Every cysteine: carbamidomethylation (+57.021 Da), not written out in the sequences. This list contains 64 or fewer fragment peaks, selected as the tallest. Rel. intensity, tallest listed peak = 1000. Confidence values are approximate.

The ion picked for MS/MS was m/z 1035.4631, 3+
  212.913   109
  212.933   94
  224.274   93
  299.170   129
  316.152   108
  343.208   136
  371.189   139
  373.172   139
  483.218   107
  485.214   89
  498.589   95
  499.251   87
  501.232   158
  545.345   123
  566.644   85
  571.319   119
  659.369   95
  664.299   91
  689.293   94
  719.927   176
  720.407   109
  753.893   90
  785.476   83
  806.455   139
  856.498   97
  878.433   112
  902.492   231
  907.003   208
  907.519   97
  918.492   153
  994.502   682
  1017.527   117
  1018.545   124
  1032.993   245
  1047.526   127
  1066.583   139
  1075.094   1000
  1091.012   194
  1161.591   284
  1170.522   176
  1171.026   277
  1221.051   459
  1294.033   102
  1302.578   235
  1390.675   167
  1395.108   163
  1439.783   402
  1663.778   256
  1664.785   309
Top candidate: SDIGQYTCDCGTDQTSGKLDIEDREIK (fairly confident)
Molecular formula: C125H202N36O52S2; Monoisotopic mass: 3103.3710 Da; Species: Mus musculus
Assigned peaks:
mz,ion
299.170,internal IGQ
316.152,b3
373.172,b4
483.218,b5-H2O
501.232,b5
545.345,y4
664.299,b6
902.492,y7
1017.527,y8
1032.993,y18++
1170.522,y20++
1171.026,y20++ 13C
1221.051,y21++
1302.578,y22++
1395.108,y24++

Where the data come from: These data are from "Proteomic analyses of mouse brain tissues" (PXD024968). The sample was obtained from Mus musculus. The study examines brain proteome changes in a creatine transporter (Slc6a8) knockout mouse model of creatine transporter deficiency and the effect of intranasal dodecyl creatine ester treatment. Label-free proteomics was done on cortex, hippocampus, cerebellum, brain stem and muscle from wild-type, vehicle-treated knockout and treated knockout mice (8 per group). This run set holds vehicle-treated knockout and wild-type mice. Cleaved with trypsin. How were the spectra acquired? On Q Exactive HF, using HCD.